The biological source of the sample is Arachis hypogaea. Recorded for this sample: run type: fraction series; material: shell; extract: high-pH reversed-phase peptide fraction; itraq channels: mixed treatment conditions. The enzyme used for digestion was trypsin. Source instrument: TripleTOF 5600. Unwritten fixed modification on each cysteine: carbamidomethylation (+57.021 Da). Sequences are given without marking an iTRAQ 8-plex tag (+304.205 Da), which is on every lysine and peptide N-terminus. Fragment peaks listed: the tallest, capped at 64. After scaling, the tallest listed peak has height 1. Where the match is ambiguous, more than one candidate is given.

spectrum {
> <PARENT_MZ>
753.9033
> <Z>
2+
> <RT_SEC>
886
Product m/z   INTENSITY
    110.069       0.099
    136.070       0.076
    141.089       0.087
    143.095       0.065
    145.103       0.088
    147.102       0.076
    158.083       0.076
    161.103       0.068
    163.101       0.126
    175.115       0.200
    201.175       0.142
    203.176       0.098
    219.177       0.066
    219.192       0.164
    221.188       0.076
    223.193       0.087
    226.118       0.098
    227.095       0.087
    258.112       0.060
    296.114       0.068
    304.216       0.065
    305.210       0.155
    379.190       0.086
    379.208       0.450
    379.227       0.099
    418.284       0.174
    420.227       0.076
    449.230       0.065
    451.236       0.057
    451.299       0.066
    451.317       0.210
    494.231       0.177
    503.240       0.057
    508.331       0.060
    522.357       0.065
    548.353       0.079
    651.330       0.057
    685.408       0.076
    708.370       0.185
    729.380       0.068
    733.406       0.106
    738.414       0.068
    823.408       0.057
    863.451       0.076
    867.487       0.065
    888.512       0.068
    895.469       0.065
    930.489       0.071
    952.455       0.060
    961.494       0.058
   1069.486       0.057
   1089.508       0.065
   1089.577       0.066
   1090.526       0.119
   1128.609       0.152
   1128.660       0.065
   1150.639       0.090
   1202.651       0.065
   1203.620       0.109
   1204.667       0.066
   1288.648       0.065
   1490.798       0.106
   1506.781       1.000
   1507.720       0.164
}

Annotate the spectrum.
379.21 [y3]; 494.23 [y4]; 708.37 [y6]; 823.41 [y7]; 952.46 [y8]; 1089.51 [y9]; 1128.61 [b7]; 110.07 [imm. H]

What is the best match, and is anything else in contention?
LHEDLTN(+0.98)GFR (near certain)

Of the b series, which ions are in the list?
b7.

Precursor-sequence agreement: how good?
The error is +9.2 ppm, given a calculated m/z of 753.8963.

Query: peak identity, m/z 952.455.
m/z 952.455 = y8; the last 8 residues (EDLTNGFR), charge 1+.

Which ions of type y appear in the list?
y3, y4, y6, y7, y8 and y9.